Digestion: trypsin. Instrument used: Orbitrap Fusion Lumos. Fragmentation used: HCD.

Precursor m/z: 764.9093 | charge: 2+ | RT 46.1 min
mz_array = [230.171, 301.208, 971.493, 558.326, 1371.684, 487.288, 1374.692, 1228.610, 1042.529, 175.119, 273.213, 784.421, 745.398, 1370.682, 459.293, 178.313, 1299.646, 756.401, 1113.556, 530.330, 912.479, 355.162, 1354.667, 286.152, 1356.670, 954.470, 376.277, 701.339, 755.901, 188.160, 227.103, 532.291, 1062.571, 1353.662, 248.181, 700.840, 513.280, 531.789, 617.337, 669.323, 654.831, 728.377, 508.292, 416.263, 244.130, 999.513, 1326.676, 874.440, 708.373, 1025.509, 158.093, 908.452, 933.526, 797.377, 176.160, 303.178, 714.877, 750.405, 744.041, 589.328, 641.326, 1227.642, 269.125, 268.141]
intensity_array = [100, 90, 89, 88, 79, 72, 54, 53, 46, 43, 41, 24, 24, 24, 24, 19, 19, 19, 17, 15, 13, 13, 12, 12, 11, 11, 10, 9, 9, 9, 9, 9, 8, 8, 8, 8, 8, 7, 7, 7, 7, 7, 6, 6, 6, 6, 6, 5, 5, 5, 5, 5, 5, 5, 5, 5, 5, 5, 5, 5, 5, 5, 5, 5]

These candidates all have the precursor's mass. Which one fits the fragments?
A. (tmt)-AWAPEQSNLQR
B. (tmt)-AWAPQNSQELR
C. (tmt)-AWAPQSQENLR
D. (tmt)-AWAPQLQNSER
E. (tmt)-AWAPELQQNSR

Option A, (tmt)-AWAPEQSNLQR. Per candidate, the matched b and y ions number 16 for A, 8 for B, 8 for C, 8 for D and 10 for E.

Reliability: 99%
Peaks accounted for:
y1: 175.119
y2: 303.178
y3: 416.263
y5: 617.337
y6: 745.398
y7: 874.440
y8: 971.493
y9: 1042.529
y10: 1228.610
b1: 301.208
b2: 487.288
b3: 558.326
b5: 784.421
b6: 912.479
b7: 999.513
b8: 1113.556
y1-NH3: 158.093
y2-NH3: 286.152
y4-NH3: 513.280
y6-NH3: 728.377
y8-NH3: 954.470
y9-NH3: 1025.509
a1: 273.213
a2: 459.293
a3: 530.330
precursor-H2O^2: 755.901
precursor-NH3^2: 756.401
int(PE): 227.103
int(PEQ): 355.162
int(PEQSNL): 669.323
intact tag: 230.171